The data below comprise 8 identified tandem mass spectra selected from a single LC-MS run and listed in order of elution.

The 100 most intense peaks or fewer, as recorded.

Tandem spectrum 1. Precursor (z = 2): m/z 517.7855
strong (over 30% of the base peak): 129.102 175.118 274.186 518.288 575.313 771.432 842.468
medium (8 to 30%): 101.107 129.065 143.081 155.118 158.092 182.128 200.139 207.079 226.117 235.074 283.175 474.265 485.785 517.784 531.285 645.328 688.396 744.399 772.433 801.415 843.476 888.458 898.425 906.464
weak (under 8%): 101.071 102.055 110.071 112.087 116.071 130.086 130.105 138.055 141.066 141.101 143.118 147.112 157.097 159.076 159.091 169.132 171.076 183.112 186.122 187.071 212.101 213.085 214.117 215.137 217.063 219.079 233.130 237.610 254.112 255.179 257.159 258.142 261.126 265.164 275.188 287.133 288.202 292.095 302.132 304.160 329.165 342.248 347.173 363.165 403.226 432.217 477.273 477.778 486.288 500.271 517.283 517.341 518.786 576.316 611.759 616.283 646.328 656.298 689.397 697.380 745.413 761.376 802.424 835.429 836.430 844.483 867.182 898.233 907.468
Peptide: KAM(ox)ITAEVR [99%]
Formula: C43H79N13O14S | Matched intensity: 49% | Measured neutral mass: 1033.556 Da
Labelled peaks:
* 175.118 = y(1)
* 274.186 = y(2)
* 403.226 = y(3)
* 474.265 = y(4)
* 575.313 = y(5)
* 688.396 = y(6)
* 835.429 = y(7)
* 906.464 = y(8)
* 200.139 = b(2)
* 347.173 = b(3)
* 761.376 = b(7)
* 158.092 = y(1)-NH3
* 257.159 = y(2)-NH3
* 771.432 = y(7)-CH4SO
* 842.468 = y(8)-CH4SO
* 888.458 = y(8)-H2O
* 182.128 = b(2)-H2O
* 183.112 = b(2)-NH3
* 283.175 = b(3)-CH4SO
* 329.165 = b(3)-H2O
* 101.107 = a(1)
* 485.785 = precursor-CH4SO++
* 517.784 = precursor++
* 302.132 = int(TAE)
* 102.055 = imm(E)
* 112.087 = imm(R-NH3)
* 275.188 = y(2) isotope
* 486.288 = precursor-CH4SO++ isotope
* 576.316 = y(5) isotope
* 689.397 = y(6) isotope
* 772.433 = y(7)-CH4SO isotope
* 836.430 = y(7) isotope
* 843.476 = y(8)-CH4SO isotope
* 844.483 = y(8)-CH4SO 2nd isotope
* 907.468 = y(8) isotope
Probably co-isolated: M(ox)SGVNVQER (2+, m/z 518.25): b(2) 235.074, b(3) 292.095, y(2) 304.160, y(3) 432.217, y(4) 531.285, y(5) 645.328, y(6) 744.399, y(7) 801.415

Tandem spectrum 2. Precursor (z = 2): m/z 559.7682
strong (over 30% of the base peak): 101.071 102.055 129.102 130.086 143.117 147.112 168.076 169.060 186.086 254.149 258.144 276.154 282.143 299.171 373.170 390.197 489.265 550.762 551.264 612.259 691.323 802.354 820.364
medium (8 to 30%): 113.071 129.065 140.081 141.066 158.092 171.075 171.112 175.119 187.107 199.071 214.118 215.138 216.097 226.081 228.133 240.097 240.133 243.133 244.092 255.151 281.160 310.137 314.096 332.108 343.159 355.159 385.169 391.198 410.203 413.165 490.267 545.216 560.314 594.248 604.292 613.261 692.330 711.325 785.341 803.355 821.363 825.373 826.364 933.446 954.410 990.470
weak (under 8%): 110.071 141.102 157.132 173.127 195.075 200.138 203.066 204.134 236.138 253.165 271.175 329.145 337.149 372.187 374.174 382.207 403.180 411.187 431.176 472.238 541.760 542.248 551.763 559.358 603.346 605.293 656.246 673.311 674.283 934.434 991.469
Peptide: QGIESDVNEK [99%]
Formula: C45H75N13O20 | Matched intensity: 79% | Measured neutral mass: 1117.522 Da
Labelled peaks:
* 147.112 = y(1)
* 276.154 = y(2)
* 390.197 = y(3)
* 489.265 = y(4)
* 604.292 = y(5)
* 691.323 = y(6)
* 820.364 = y(7)
* 933.446 = y(8)
* 990.470 = y(9)
* 186.086 = b(2)
* 299.171 = b(3)
* 129.102 = y(1)-H2O
* 130.086 = y(1)-NH3
* 258.144 = y(2)-H2O
* 372.187 = y(3)-H2O
* 373.170 = y(3)-NH3
* 472.238 = y(4)-NH3
* 673.311 = y(6)-H2O
* 802.354 = y(7)-H2O
* 168.076 = b(2)-H2O
* 169.060 = b(2)-NH3
* 281.160 = b(3)-H2O
* 282.143 = b(3)-NH3
* 410.203 = b(4)-H2O
* 411.187 = b(4)-NH3
* 612.259 = b(6)-H2O
* 711.325 = b(7)-H2O
* 825.373 = b(8)-H2O
* 954.410 = b(9)-H2O
* 101.071 = a(1)
* 158.092 = a(2)
* 271.175 = a(3)
* 550.762 = precursor-H2O++
* 143.117 = int(GI-CO)
* 171.112 = int(GI)
* 203.066 = int(SD)
* 214.118 = int(VN)
* 215.138 = int(IE-CO)
* 216.097 = int(NE-CO)
* 226.081 = int(NE-H2O)
* 243.133 = int(IE)
* 244.092 = int(NE)
* 314.096 = int(ESD-H2O)
* 329.145 = int(DVN)
* 332.108 = int(ESD)
* 343.159 = int(VNE)
* 431.176 = int(ESDV)
* 102.055 = imm(E)
* 374.174 = y(3)-NH3 isotope
* 391.198 = y(3) isotope
* 490.267 = y(4) isotope
* 551.264 = precursor-H2O++ isotope
* 551.763 = precursor-H2O++ 2nd isotope
* 605.293 = y(5) isotope
* 613.261 = b(6)-H2O isotope
* 692.330 = y(6) isotope
* 803.355 = y(7)-H2O isotope
* 821.363 = y(7) isotope
* 991.469 = y(9) isotope

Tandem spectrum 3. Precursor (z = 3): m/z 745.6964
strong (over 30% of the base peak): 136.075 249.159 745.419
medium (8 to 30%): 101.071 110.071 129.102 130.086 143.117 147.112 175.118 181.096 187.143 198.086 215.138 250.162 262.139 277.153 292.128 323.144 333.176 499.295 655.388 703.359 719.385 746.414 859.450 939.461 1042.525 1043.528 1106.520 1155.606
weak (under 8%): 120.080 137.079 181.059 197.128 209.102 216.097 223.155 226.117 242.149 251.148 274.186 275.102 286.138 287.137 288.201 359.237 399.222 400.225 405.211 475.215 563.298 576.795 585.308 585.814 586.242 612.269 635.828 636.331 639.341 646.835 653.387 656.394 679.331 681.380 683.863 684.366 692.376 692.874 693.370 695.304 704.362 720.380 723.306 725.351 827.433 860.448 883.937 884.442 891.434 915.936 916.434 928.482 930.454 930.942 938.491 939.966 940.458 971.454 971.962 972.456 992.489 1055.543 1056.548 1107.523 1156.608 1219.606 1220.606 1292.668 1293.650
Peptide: IYQSTTNAHINTGDGVGM(ox)ALR [99%]
Formula: C93H151N29O33S | Matched intensity: 51% | Measured neutral mass: 2234.067 Da
Labelled peaks:
* 175.118 = y(1)
* 288.201 = y(2)
* 359.237 = y(3)
* 563.298 = y(5)
* 719.385 = y(7)
* 891.434 = y(9)
* 992.489 = y(10)
* 1106.520 = y(11)
* 1219.606 = y(12)
* 915.936 = y(18)++
* 277.153 = b(2)
* 405.211 = b(3)
* 499.295 = y(5)-CH4SO
* 655.388 = y(7)-CH4SO
* 827.433 = y(9)-CH4SO
* 928.482 = y(10)-CH4SO
* 1042.525 = y(11)-CH4SO
* 1155.606 = y(12)-CH4SO
* 1292.668 = y(13)-CH4SO
* 883.937 = y(18)-CH4SO++
* 971.454 = y(19)-NH3++
* 475.215 = b(4)-NH3
* 249.159 = a(2)
* 323.144 = int(NAH)
* 101.071 = imm(Q)
* 110.071 = imm(H)
* 136.075 = imm(Y)
* 137.079 = imm(Y) isotope
* 250.162 = a(2) isotope
* 656.394 = y(7)-CH4SO isotope
* 884.442 = y(18)-CH4SO++ isotope
* 916.434 = y(18)++ isotope
* 971.962 = y(19)-NH3++ isotope
* 972.456 = y(19)-NH3++ 2nd isotope
* 1043.528 = y(11)-CH4SO isotope
* 1107.523 = y(11) isotope
* 1156.608 = y(12)-CH4SO isotope
* 1220.606 = y(12) isotope

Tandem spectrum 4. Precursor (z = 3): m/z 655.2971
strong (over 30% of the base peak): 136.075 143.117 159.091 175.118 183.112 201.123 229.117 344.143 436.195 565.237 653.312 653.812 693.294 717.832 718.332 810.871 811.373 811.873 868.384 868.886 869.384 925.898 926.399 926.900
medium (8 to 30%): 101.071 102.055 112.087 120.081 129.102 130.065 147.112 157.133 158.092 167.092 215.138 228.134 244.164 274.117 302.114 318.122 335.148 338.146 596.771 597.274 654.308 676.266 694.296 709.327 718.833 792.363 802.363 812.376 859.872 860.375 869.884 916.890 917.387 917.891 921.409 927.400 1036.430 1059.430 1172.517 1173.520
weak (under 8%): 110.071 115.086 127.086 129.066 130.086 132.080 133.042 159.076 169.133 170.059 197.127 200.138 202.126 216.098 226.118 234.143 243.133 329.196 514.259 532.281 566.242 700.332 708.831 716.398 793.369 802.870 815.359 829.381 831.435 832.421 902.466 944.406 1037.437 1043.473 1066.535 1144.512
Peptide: LDDWELRDEVQETC(cam)R [99%]
Formula: C81H126N24O31S | Matched intensity: 80% | Measured neutral mass: 1962.869 Da
Labelled peaks:
* 175.118 = y(1)
* 335.148 = y(2)
* 436.195 = y(3)
* 565.237 = y(4)
* 693.294 = y(5)
* 792.363 = y(6)
* 921.409 = y(7)
* 1036.430 = y(8)
* 596.771 = y(9)++
* 653.312 = y(10)++
* 717.832 = y(11)++
* 810.871 = y(12)++
* 868.384 = y(13)++
* 925.898 = y(14)++
* 229.117 = b(2)
* 344.143 = b(3)
* 1043.473 = b(8)
* 1172.517 = b(9)
* 700.332 = b(11)++
* 158.092 = y(1)-NH3
* 318.122 = y(2)-NH3
* 274.117 = y(4)-H2O++
* 676.266 = y(5)-NH3
* 338.146 = y(5)-H2O++
* 708.831 = y(11)-H2O++
* 802.363 = y(12)-NH3++
* 859.872 = y(13)-NH3++
* 916.890 = y(14)-H2O++
* 917.387 = y(14)-NH3++
* 201.123 = a(2)
* 200.138 = int(VQ-CO)
* 215.138 = int(EL-CO)
* 228.134 = int(VQ)
* 243.133 = int(EL)
* 302.114 = int(DW)
* 514.259 = int(ELRD)
* 101.071 = imm(Q)
* 102.055 = imm(E)
* 112.087 = imm(R-NH3)
* 133.042 = imm(C(cam))
* 159.091 = imm(W)
* 202.126 = a(2) isotope
* 566.242 = y(4) isotope
* 597.274 = y(9)++ isotope
* 653.812 = y(10)++ isotope
* 654.308 = y(10)++ 2nd isotope
* 694.296 = y(5) isotope
* 718.332 = y(11)++ isotope
* 718.833 = y(11)++ 2nd isotope
* 793.369 = y(6) isotope
* 802.870 = y(12)-NH3++ isotope
* 811.373 = y(12)++ isotope
* 811.873 = y(12)++ 2nd isotope
* 812.376 = y(12)++ 3rd isotope
* 860.375 = y(13)-NH3++ isotope
* 868.886 = y(13)++ isotope
* 869.384 = y(13)++ 2nd isotope
* 869.884 = y(13)++ 3rd isotope
* 917.891 = y(14)-NH3++ isotope
* 926.399 = y(14)++ isotope
* 926.900 = y(14)++ 2nd isotope
* 927.400 = y(14)++ 3rd isotope
* 1037.437 = y(8) isotope
* 1173.520 = b(9) isotope

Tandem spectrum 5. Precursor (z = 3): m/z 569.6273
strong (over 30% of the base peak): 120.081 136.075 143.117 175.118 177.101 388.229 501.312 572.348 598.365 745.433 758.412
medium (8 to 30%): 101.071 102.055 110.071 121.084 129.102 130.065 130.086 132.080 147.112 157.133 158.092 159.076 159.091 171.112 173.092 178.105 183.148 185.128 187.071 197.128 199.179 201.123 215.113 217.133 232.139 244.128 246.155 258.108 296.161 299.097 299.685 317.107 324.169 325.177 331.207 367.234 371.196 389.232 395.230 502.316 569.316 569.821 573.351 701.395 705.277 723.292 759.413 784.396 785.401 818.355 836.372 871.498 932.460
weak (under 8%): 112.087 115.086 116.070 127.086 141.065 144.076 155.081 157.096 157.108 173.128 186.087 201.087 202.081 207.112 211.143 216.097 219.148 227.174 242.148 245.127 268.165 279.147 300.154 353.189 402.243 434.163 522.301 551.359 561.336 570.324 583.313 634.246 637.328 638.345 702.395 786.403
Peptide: GGSDYTAALLGEALGVGR [99%]
Formula: C73H119N21O26 | Matched intensity: 42% | Measured neutral mass: 1705.860 Da
Labelled peaks:
* 175.118 = y(1)
* 232.139 = y(2)
* 331.207 = y(3)
* 388.229 = y(4)
* 501.312 = y(5)
* 572.348 = y(6)
* 701.395 = y(7)
* 758.412 = y(8)
* 871.498 = y(9)
* 202.081 = b(3)
* 317.107 = b(4)
* 723.292 = b(8)
* 836.372 = b(9)
* 157.108 = y(1)-H2O
* 158.092 = y(1)-NH3
* 215.113 = y(2)-NH3
* 371.196 = y(8)-NH3++
* 299.097 = b(4)-H2O
* 634.246 = b(7)-H2O
* 705.277 = b(8)-H2O
* 242.148 = int(ALG)
* 244.128 = int(TAA)
* 258.108 = int(GEA)
* 300.154 = int(LGE)
* 102.055 = imm(E)
* 112.087 = imm(R-NH3)
* 136.075 = imm(Y)
* 389.232 = y(4) isotope
* 502.316 = y(5) isotope
* 573.351 = y(6) isotope
* 702.395 = y(7) isotope
* 759.413 = y(8) isotope

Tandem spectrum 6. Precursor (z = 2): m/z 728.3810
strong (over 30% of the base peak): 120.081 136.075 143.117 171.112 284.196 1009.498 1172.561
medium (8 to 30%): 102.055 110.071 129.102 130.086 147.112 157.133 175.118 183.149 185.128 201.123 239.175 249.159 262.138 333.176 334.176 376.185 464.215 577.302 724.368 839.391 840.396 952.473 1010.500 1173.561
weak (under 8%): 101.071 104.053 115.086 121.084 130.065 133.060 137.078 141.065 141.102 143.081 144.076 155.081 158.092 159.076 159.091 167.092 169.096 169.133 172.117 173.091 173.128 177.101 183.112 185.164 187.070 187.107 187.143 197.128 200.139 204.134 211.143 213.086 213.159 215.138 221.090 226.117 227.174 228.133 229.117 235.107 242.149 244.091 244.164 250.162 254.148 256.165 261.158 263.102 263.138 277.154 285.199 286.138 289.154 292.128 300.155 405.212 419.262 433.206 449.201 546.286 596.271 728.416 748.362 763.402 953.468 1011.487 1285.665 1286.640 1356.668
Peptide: VALYGIDFLMADK [99%]
Formula: C68H106N14O19S | Matched intensity: 73% | Measured neutral mass: 1454.747 Da
Labelled peaks:
* 147.112 = y(1)
* 262.138 = y(2)
* 333.176 = y(3)
* 464.215 = y(4)
* 577.302 = y(5)
* 724.368 = y(6)
* 839.391 = y(7)
* 952.473 = y(8)
* 1009.498 = y(9)
* 1172.561 = y(10)
* 171.112 = b(2)
* 284.196 = b(3)
* 129.102 = y(1)-H2O
* 130.086 = y(1)-NH3
* 143.117 = a(2)
* 157.133 = int(AL-CO)
* 159.076 = int(AD-CO)
* 185.128 = int(AL)
* 187.070 = int(AD)
* 201.123 = int(ID-CO)
* 221.090 = int(YG)
* 229.117 = int(ID)
* 235.107 = int(DF-CO)
* 249.159 = int(LY-CO)
* 261.158 = int(FL)
* 263.102 = int(DF)
* 277.154 = int(LY)
* 286.138 = int(GID)
* 334.176 = int(LYG)
* 376.185 = int(IDF)
* 405.212 = int(ALYG)
* 433.206 = int(GIDF)
* 449.201 = int(YGID)
* 104.053 = imm(M)
* 120.081 = imm(F)
* 136.075 = imm(Y)
* 121.084 = imm(F) isotope
* 137.078 = imm(Y) isotope
* 172.117 = b(2) isotope
* 250.162 = int(LY-CO) isotope
* 285.199 = b(3) isotope
* 840.396 = y(7) isotope
* 953.468 = y(8) isotope
* 1010.500 = y(9) isotope
* 1173.561 = y(10) isotope

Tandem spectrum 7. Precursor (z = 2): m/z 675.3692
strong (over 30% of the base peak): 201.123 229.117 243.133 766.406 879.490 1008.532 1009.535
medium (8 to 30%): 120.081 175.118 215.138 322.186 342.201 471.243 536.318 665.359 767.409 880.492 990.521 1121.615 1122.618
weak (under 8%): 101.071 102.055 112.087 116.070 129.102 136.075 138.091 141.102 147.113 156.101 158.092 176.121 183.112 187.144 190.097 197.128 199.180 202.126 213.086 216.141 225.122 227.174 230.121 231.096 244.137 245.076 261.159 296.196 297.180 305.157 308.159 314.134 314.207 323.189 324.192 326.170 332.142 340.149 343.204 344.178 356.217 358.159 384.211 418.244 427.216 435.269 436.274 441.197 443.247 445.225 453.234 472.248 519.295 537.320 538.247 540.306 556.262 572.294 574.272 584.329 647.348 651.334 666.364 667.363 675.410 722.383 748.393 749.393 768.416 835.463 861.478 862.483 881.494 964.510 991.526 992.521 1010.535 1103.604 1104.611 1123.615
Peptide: DLIELTETLFR [99%]
Formula: C61H100N14O20 | Matched intensity: 94% | Measured neutral mass: 1348.724 Da
Labelled peaks:
* 175.118 = y(1)
* 322.186 = y(2)
* 435.269 = y(3)
* 536.318 = y(4)
* 665.359 = y(5)
* 766.406 = y(6)
* 879.490 = y(7)
* 1008.532 = y(8)
* 1121.615 = y(9)
* 229.117 = b(2)
* 342.201 = b(3)
* 471.243 = b(4)
* 584.329 = b(5)
* 158.092 = y(1)-NH3
* 305.157 = y(2)-NH3
* 418.244 = y(3)-NH3
* 519.295 = y(4)-NH3
* 647.348 = y(5)-H2O
* 748.393 = y(6)-H2O
* 861.478 = y(7)-H2O
* 990.521 = y(8)-H2O
* 1103.604 = y(9)-H2O
* 324.192 = b(3)-H2O
* 453.234 = b(4)-H2O
* 201.123 = a(2)
* 314.207 = a(3)
* 443.247 = a(4)
* 187.144 = int(LT-CO)
* 197.128 = int(LT-H2O)
* 199.180 = int(LI-CO)
* 213.086 = int(TE-H2O)
* 215.138 = int(LT)
* 225.122 = int(IE-H2O)
* 227.174 = int(LI)
* 231.096 = int(TE)
* 243.133 = int(IE)
* 261.159 = int(LF)
* 314.134 = int(TET-H2O)
* 326.170 = int(ELT-H2O)
* 332.142 = int(TET)
* 344.178 = int(ELT)
* 356.217 = int(LIE)
* 445.225 = int(LTET)
* 102.055 = imm(E)
* 112.087 = imm(R-NH3)
* 120.081 = imm(F)
* 176.121 = y(1) isotope
* 202.126 = a(2) isotope
* 216.141 = int(LT) isotope
* 230.121 = b(2) isotope
* 244.137 = int(IE) isotope
* 323.189 = y(2) isotope
* 343.204 = b(3) isotope
* 436.274 = y(3) isotope
* 472.248 = b(4) isotope
* 537.320 = y(4) isotope
* 666.364 = y(5) isotope
* 667.363 = y(5) 2nd isotope
* 749.393 = y(6)-H2O isotope
* 767.409 = y(6) isotope
* 768.416 = y(6) 2nd isotope
* 862.483 = y(7)-H2O isotope
* 880.492 = y(7) isotope
* 881.494 = y(7) 2nd isotope
* 991.526 = y(8)-H2O isotope
* 992.521 = y(8)-H2O 2nd isotope
* 1009.535 = y(8) isotope
* 1010.535 = y(8) 2nd isotope
* 1104.611 = y(9)-H2O isotope
* 1122.618 = y(9) isotope
* 1123.615 = y(9) 2nd isotope

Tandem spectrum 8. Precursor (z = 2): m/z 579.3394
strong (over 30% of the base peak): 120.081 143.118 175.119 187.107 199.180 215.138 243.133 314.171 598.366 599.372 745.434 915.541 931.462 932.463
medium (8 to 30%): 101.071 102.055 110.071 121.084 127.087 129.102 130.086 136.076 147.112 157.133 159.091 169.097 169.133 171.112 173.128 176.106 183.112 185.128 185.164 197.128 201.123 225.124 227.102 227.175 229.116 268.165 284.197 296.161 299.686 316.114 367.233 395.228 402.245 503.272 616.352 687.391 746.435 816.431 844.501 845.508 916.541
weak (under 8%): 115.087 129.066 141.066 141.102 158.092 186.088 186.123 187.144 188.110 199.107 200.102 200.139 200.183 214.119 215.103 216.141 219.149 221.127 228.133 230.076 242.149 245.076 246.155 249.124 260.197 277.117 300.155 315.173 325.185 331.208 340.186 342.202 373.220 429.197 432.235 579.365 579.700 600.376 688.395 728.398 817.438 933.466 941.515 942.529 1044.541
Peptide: ELAVFPVAGVR [90%]
Formula: C54H88N14O14 | Matched intensity: 54% | Measured neutral mass: 1156.664 Da
Labelled peaks:
* 175.119 = y(1)
* 331.208 = y(3)
* 402.245 = y(4)
* 598.366 = y(6)
* 299.686 = y(6)++
* 745.434 = y(7)
* 373.220 = y(7)++
* 844.501 = y(8)
* 915.541 = y(9)
* 243.133 = b(2)
* 314.171 = b(3)
* 158.092 = y(1)-NH3
* 225.124 = b(2)-H2O
* 296.161 = b(3)-H2O
* 395.228 = b(4)-H2O
* 102.055 = a(1)
* 215.138 = a(2)
* 101.071 = int(AG-CO)
* 129.066 = int(AG)
* 143.118 = int(AV-CO)
* 157.133 = int(LA-CO)
* 169.133 = int(PV-CO)
* 171.112 = int(AV)
* 185.128 = int(LA)
* 197.128 = int(PV)
* 228.133 = int(VAG)
* 268.165 = int(PVA)
* 284.197 = int(LAV)
* 325.185 = int(PVAG)
* 120.081 = imm(F)
* 121.084 = imm(F) isotope
* 216.141 = a(2) isotope
* 315.173 = b(3) isotope
* 599.372 = y(6) isotope
* 600.376 = y(6) 2nd isotope
* 746.435 = y(7) isotope
* 845.508 = y(8) isotope
* 916.541 = y(9) isotope

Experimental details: Proteins were digested with trypsin. MS2 spectra: HCD, acquired on Q Exactive HF.